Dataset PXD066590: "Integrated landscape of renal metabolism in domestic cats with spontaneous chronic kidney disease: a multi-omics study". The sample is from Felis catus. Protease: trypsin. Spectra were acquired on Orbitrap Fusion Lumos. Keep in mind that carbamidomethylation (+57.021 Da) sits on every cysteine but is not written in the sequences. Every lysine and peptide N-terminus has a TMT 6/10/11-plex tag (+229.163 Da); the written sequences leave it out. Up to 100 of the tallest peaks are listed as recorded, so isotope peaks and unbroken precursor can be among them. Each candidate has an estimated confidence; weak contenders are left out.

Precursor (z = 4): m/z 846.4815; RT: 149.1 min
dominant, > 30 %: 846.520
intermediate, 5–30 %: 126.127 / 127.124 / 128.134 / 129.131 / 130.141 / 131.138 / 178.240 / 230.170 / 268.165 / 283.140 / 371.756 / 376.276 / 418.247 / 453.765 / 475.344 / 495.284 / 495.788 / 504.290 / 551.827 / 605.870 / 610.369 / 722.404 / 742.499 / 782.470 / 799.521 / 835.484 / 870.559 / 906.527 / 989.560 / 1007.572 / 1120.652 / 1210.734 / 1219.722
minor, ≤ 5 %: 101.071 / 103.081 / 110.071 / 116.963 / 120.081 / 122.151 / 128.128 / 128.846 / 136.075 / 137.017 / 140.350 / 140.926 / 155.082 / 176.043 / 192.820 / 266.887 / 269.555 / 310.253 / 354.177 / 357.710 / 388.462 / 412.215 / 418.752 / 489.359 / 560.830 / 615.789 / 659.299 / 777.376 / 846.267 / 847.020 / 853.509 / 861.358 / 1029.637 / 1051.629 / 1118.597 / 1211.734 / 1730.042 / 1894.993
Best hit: GPPPSGIATLVSGIAGGGTPGQAPGSVAGPGLVK
Match confidence: highly likely
PTMs: only the fixed ones
Formula: C145[13C]8H254N38[15N]2O45
Monoisotopic mass: 3381.9026 Da
Mass error: -1.7 ppm
Bonds covered: 12 of 33
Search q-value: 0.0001
Protein match: Dynactin subunit 1 (DCTN1, A0ABI7Y8T0)
Location: 1013-1046
Assigned peaks: y1 (376.276), y2 (475.344), y5 (742.499), y5^2+ (371.756), y6 (799.521), y7 (870.559), y11 (1210.734), y11^2+ (605.870), b6 (722.404), b7 (835.484), b8 (906.527), b9 (1007.572), b10 (1120.652), b11 (1219.722), b9-H2O (989.560), int PG (155.082), int PGL (268.165), int PGQ (283.140), int PGQA (354.177), int PGSVA (412.215), imm Q (101.071), intact tag (230.170), reporter ion (126.127), reporter ion (127.124), reporter ion (128.128), reporter ion (128.134), reporter ion (129.131), reporter ion (130.141), reporter ion (131.138), y11 13C (1211.734)